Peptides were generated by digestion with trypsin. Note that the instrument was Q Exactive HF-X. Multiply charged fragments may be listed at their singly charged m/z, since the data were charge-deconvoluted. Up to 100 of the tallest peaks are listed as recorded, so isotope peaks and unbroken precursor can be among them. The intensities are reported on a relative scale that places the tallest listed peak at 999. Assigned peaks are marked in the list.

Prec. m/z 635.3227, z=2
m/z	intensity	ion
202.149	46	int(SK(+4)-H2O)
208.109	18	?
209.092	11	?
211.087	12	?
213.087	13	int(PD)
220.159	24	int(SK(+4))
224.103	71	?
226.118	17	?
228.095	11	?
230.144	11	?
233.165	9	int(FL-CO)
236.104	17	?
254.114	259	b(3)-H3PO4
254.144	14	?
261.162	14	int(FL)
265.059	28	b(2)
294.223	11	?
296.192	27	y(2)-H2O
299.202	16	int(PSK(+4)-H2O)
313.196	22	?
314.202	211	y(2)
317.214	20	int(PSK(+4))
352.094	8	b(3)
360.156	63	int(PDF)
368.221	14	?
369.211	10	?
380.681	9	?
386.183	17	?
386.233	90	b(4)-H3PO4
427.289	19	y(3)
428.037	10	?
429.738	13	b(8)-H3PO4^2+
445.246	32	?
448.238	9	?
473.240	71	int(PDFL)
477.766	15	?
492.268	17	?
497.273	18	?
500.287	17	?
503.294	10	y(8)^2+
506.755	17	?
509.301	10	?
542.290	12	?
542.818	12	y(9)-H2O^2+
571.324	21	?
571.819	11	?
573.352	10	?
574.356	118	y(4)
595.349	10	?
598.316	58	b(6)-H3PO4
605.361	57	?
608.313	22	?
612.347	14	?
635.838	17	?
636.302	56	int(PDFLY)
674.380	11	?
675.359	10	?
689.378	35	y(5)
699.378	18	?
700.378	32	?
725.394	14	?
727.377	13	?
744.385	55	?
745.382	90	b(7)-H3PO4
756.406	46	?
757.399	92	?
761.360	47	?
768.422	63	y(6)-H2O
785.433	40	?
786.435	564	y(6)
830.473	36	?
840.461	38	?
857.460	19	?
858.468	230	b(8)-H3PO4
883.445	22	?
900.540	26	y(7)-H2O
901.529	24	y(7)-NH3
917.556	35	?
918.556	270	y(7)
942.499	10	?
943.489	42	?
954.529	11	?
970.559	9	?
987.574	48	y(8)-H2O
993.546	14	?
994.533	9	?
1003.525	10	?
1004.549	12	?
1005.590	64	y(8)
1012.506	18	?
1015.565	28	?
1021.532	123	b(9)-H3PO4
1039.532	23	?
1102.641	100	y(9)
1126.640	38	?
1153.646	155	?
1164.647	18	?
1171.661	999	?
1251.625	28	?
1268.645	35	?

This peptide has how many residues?
Number of residues: 10.

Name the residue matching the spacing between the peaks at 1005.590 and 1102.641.
The spacing of 97.051 matches proline (P), whose residue mass is 97.053.

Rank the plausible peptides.
S(ph)PSK(+4)PDFLYK(+4)
Confidence in the match: 99%

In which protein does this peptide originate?
BTB/POZ domain-containing protein 7 (BTBD7, Q9P203), residues 1119 to 1128.

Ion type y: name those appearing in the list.
y2, y3, y4, y5, y6, y7, y8 and y9.

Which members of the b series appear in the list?
b2 and b3.